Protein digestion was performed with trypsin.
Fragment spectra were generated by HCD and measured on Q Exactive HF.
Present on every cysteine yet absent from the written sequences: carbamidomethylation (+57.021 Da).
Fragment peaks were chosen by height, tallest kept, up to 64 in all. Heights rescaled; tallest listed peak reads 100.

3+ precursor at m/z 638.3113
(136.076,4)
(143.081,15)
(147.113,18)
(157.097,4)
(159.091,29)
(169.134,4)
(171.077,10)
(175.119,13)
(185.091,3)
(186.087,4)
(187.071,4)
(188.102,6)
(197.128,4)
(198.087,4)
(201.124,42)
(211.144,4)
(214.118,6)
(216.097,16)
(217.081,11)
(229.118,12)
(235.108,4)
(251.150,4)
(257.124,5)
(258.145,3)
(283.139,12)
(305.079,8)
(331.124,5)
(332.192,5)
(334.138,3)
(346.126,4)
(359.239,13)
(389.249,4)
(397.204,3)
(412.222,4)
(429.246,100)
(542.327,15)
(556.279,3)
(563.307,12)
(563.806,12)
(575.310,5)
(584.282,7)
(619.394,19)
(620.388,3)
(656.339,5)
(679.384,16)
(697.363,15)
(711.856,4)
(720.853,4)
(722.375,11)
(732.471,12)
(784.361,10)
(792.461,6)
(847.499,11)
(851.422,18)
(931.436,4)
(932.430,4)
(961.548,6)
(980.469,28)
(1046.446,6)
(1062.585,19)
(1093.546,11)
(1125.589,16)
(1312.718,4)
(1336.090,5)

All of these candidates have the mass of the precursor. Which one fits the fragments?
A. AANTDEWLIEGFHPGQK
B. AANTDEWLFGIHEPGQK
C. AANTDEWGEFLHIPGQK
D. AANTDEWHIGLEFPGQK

C, that is, AANTDEWGEFLHIPGQK. Count the b and y ions that match: 8 for A, 8 for B, 11 for C and 8 for D.

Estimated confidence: very high
Fragment annotation: 429.246 -> y4 | 159.091 -> W immonium | 147.113 -> y1 | 1125.589 -> y10 | 679.384 -> y6 | 542.327 -> y5 | 143.081 -> b2 | 563.806 -> y10^2+ 13C | 563.307 -> y10^2+ | 283.139 -> internal PGQ | 792.461 -> y7 | 331.124 -> internal NTD | 332.192 -> y3 | 656.339 -> y11^2+ | 257.124 -> b3 | 346.126 -> internal TDE | 412.222 -> y4-NH3 | 711.856 -> y12-H2O^2+ | 334.138 -> internal GEF | 258.145 -> y2-NH3